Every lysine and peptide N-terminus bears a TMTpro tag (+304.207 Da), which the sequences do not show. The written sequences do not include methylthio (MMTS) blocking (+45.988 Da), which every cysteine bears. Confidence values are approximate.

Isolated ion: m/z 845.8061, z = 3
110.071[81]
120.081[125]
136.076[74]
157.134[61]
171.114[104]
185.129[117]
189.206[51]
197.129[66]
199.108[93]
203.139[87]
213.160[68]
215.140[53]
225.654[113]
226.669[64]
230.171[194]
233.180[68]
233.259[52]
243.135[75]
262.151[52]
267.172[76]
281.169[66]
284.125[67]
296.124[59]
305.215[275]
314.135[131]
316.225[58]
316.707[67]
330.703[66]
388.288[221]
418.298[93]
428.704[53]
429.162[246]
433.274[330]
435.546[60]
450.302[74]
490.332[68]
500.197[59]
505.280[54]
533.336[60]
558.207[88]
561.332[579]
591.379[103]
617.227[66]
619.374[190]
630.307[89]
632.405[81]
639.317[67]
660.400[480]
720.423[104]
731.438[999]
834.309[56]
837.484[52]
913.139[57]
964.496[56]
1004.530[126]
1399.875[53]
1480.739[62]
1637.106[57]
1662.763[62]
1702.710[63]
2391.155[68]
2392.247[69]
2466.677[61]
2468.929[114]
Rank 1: QQVAPTDDETGKELVLAL
Match confidence: 90%
Close rivals: none found
Molecular formula: C99[13C]14H189N23[15N]4O37
Calculated monoisotopic mass: 2534.4089 Da
Bonds covered: 7 of 17
Protein match: Spectrin alpha chain, non-erythrocytic 1 (SPTAN1, Q13813)
Position in protein: 958-975
Neutral mass: 2534.396 Da
Cleavage: one end was not made by the enzyme
Fragment annotation: 185.129 [y2-H2O], 203.139 [y2], 296.124 [internal-PTD-H2O], 305.215 [intact tag], 314.135 [internal-PTD], 316.225 [y3], 429.162 [internal-PTDD], 433.274 [b1], 533.336 [a2], 558.207 [internal-PTDDE], 561.332 [b2], 591.379 [internal-TGK], 619.374 [internal-GKE], 632.405 [a3], 660.400 [b3], 720.423 [internal-ETGK], 731.438 [b4], 1004.530 [b13^2]

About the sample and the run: Sample: Homo sapiens. Sample conditions: strain: LNCaP; material: nuclear lysate. The proteins underwent trypsin digestion. For these measurements the instrument was Orbitrap Exploris 480 and fragmentation was done by HCD.